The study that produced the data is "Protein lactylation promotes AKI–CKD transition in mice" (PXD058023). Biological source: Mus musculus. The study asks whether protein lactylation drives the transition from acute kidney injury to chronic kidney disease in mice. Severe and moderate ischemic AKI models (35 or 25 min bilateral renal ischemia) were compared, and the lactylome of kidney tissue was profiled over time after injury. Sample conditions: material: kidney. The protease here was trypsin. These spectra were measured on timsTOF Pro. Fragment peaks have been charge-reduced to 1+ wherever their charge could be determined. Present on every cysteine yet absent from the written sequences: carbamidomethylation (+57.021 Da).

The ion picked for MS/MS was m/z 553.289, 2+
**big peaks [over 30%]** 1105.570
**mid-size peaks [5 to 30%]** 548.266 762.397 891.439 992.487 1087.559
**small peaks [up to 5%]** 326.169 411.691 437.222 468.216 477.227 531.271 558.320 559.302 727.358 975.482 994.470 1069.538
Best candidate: ITEK(+86.04)ADTNK
Certainty: fairly high
Other possibilities: none
Mods: hydroxyisobutyrylation on K4
Bond coverage: 5 of 8
Taxon: Mus musculus
Measured neutral mass: 1104.563 Da
Peak identities:
  326.169 b3-H2O
  437.222 y7-H2O++
  477.227 y4
  548.266 y5
  762.397 y6
  891.439 y7
  992.487 y8
  1105.570 parent